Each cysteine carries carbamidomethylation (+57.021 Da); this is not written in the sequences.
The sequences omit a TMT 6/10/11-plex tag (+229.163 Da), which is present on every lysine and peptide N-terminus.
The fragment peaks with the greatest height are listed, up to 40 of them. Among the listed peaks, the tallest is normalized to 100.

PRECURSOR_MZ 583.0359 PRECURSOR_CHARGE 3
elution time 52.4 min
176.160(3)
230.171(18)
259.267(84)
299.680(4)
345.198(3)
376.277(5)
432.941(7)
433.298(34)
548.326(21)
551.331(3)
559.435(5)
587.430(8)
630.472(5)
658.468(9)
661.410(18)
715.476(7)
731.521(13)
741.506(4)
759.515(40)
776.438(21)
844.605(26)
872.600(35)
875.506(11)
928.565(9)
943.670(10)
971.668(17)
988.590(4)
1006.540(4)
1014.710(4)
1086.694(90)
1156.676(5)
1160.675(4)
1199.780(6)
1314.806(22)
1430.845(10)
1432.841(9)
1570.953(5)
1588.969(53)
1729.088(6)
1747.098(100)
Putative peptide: KATLVDIDGK
Chance of being right: 99%
Other contenders: nothing close
Backbone bonds with an ion: 9 of 9
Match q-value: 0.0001
From protein: Polyamine aminopropyltransferase (speE, P70998)
Fragment ions: 376.28 (y1+), 433.30 (y2+), 548.33 (y3+), 661.41 (y4+), 776.44 (y5+), 875.51 (y6+), 988.59 (y7+), 1160.68 (y9+), 587.43 (b1+), 658.47 (b2+), 759.52 (b3+), 872.60 (b4+), 971.67 (b5+), 1086.69 (b6+), 1199.78 (b7+), 1314.81 (b8+), 741.51 (b3-H2O+), 559.44 (a1+), 630.47 (a2+), 731.52 (a3+), 844.61 (a4+), 943.67 (a5+), 1747.10 (p+), 230.17 (intact tag)

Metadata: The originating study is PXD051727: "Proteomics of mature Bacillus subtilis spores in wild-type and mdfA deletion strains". The sample was prepared from Bacillus subtilis PY79. The sample: strain: PY79; material: mature spores; extract: high pH reversed-phase peptide fraction; fraction: 5. For digestion, trypsin was used. The peptides were measured on Orbitrap Fusion.